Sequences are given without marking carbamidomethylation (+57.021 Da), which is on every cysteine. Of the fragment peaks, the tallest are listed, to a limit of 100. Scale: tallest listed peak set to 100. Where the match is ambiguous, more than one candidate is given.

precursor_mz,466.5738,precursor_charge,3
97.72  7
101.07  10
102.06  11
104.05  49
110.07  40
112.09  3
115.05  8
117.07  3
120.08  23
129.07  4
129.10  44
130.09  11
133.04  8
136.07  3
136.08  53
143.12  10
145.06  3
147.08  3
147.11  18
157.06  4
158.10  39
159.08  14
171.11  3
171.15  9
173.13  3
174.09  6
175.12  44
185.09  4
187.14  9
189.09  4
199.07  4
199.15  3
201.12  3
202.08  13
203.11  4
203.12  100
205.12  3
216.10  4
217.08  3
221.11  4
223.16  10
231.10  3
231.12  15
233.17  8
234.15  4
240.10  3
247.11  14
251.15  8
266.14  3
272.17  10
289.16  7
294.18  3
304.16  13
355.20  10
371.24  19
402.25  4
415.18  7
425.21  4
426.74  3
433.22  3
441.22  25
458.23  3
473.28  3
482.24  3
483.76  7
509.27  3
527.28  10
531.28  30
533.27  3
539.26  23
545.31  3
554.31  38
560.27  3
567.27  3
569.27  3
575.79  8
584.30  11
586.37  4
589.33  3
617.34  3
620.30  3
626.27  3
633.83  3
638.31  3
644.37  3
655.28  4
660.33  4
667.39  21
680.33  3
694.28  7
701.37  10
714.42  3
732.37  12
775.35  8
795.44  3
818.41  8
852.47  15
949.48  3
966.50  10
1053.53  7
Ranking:
1. MVNSNGQILHER	0.99
PTMs: none
Precursor error: +8.2 ppm
Matched intensity: 47%
Bond coverage: 11 of 11
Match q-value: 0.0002
Protein match: LIM domain-containing protein (NEMVEDRAFT_v1g160257, A7RLT9)
Protein's organism: Nematostella vectensis
Neutral mass: 1396.700 Da
Peaks accounted for:
101.07  Imm-Q
102.06  Imm-E
104.05  Imm-M
110.07  Imm-H
112.09  Imm-R-NH3
174.09  int NS-CO
175.12  y1
202.08  int NS
203.12  a2
221.11  y3++
223.16  int LH-CO
231.12  b2
251.15  int LH
304.16  y2
426.74  y7++
441.22  y3
483.76  y8++
527.28  y9++
539.26  b10-NH3++
554.31  y4
575.79  y10-NH3++
584.30  y10++
633.83  y11++
667.39  y5
795.44  y6
852.47  y7
949.48  y8-NH3
1053.53  y9

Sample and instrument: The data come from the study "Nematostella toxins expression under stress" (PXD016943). Species sampled: Nematostella vectensis. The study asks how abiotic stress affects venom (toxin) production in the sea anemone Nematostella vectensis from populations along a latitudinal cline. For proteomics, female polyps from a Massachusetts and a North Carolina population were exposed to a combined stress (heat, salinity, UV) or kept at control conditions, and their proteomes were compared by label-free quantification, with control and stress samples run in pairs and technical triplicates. Conditions of this sample: material: whole polyps (3 females pooled); strain: North Carolina population; treatment: control (20 °C, normal conditions). The proteins were cleaved with trypsin. How were the spectra acquired? On Q Exactive, using HCD.